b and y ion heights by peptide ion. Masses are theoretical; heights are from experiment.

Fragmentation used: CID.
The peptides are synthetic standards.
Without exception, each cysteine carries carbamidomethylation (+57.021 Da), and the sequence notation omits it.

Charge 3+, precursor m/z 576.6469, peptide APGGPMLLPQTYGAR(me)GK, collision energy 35
226.119,1% (b(3))
283.140,3% (b(4))
496.270,12% (y(9) 2+)
502.310,4% (y(5))
552.812,100% (y(10) 2+)
609.354,3% (y(11) 2+)
624.317,2% (b(7))
665.373,2% (y(6))
674.874,2% (y(12) 2+)
723.400,14% (y(13) 2+)
737.401,5% (b(8))
751.911,8% (y(14) 2+)
766.421,2% (y(7))
780.422,58% (y(15) 2+)
828.948,5% (y(16) 2+)
991.532,2% (y(9))

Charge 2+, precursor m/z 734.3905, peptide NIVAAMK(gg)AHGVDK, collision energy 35
228.134,9% (b(2))
262.140,10% (y(2))
313.666,2% (y(6) 2+)
327.203,21% (b(3))
361.208,5% (y(3))
398.240,9% (b(4))
418.230,30% (y(4))
434.735,1% (y(7) 2+)
469.277,13% (b(5))
500.256,5% (y(8) 2+)
525.779,1% (b(9) 2+)
535.774,12% (y(9) 2+)
554.290,2% (b(10) 2+)
555.289,35% (y(5))
571.293,26% (y(10) 2+)
600.317,21% (b(6))
603.824,4% (b(11) 2+)
620.827,100% (y(11) 2+)
626.326,35% (y(6))
661.338,33% (b(12) 2+)
677.369,46% (y(12) 2+)
842.455,9% (b(7))
868.464,32% (y(7))
913.492,8% (b(8))
999.504,30% (y(8))
1050.551,27% (b(9))
1070.541,41% (y(9))
1107.573,5% (b(10))
1141.578,50% (y(10))
1206.641,18% (b(11))
1240.647,20% (y(11))
1321.668,10% (b(12))

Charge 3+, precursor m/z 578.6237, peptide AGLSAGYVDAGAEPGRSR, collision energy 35
242.150,4% (b(3))
286.667,1% (y(5) 2+)
329.182,4% (b(4))
400.219,9% (b(5))
415.217,2% (y(8) 2+)
450.736,8% (y(9) 2+)
457.241,2% (b(6))
508.249,4% (y(10) 2+)
557.784,19% (y(11) 2+)
620.304,2% (b(7))
639.315,18% (y(12) 2+)
667.826,100% (y(13) 2+)
701.369,2% (y(6))
703.345,35% (y(14) 2+)
719.372,1% (b(8))
736.860,1% (b(16) 2+)
746.861,83% (y(15) 2+)
780.376,1% (b(17) 2+)
803.403,7% (y(16) 2+)
831.913,5% (y(17) 2+)

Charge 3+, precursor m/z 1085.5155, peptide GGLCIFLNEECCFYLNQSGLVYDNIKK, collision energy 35
388.292,2% (y(3))
501.249,4% (b(5))
502.335,4% (y(4))
568.819,3% (y(10) 2+)
617.362,2% (y(5))
632.848,1% (y(11) 2+)
648.317,5% (b(6))
689.870,9% (y(12) 2+)
746.412,9% (y(13) 2+)
761.401,8% (b(7))
780.425,12% (y(6))
827.944,9% (y(14) 2+)
875.444,3% (b(8))
879.493,10% (y(7))
901.478,5% (y(15) 2+)
981.493,8% (y(16) 2+)
992.578,4% (y(8))
1004.487,7% (b(9))
1049.599,8% (y(9))
1061.508,18% (y(17) 2+)
1126.030,20% (y(18) 2+)
1133.530,3% (b(10))
1136.631,5% (y(10))
1190.551,22% (y(19) 2+)
1247.573,81% (y(20) 2+)
1264.690,3% (y(11))
1293.560,2% (b(11))
1304.115,55% (y(21) 2+)
1377.649,100% (y(22) 2+)
1378.733,69% (y(12))
1491.817,3% (y(13))
1514.206,10% (y(24) 2+)
1600.659,2% (b(13))
1763.723,2% (b(14))
1876.807,2% (b(15))

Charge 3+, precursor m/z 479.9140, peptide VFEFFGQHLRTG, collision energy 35
247.144,8% (b(2))
376.187,2% (b(3))
384.709,2% (y(7) 2+)
458.243,2% (y(8) 2+)
531.778,9% (y(9) 2+)
596.299,100% (y(10) 2+)
670.324,16% (b(5))